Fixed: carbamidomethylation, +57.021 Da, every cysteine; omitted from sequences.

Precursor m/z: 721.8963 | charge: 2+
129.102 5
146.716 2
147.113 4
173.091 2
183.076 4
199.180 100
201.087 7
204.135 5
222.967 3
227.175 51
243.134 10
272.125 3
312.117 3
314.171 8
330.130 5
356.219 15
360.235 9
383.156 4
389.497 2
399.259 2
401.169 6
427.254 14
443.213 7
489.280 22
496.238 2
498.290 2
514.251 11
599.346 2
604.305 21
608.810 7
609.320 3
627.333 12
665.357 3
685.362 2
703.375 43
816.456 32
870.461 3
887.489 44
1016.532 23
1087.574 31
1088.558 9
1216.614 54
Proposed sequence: LIEAEAIVDEGRK
How sure: 99%
Mods: none; Elemental formula: C62H107N17O22; Monoisotopic mass: 1441.7777 Da; Matched intensity: 93%; Protein: Multifunctional fusion protein (rpoA, A0A060HJ87)
Marked peaks:
m/z 199.180: a_2
m/z 1216.614: y_11
m/z 227.175: b_2
m/z 887.489: y_8
m/z 703.375: y_6
m/z 816.456: y_7
m/z 1087.574: y_10
m/z 1016.532: y_9
m/z 489.280: y_4
m/z 604.305: y_5
m/z 356.219: b_3
m/z 427.254: b_4
m/z 627.333: b_6
m/z 243.134: internal-IE
m/z 360.235: y_3
m/z 314.171: internal-IEA
m/z 201.087: internal-EA
m/z 443.213: internal-IEAE
m/z 608.810: y_11 2+
m/z 401.169: internal-EAEA
m/z 129.102: y_1-H2O
m/z 330.130: internal-EAE
m/z 147.113: y_1
m/z 183.076: internal-EA-H2O
m/z 609.320: b_6-H2O
m/z 312.117: internal-EAE-H2O
m/z 665.357: y_12 2+
m/z 870.461: y_8-NH3
m/z 272.125: internal-AEA
m/z 685.362: y_6-H2O
m/z 399.259: a_4
m/z 173.091: internal-EA-CO

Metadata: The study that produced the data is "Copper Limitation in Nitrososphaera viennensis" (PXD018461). The sample was prepared from Nitrososphaera viennensis EN76. Sample conditions: strain: EN76; material: cells; treatment: copper limitation (TETA chelator); time: 13 days; extract: TRIzol protein extract. Protease: trypsin. Instrument: Q Exactive Plus. Fragment peaks have been charge-reduced to 1+ wherever their charge could be determined.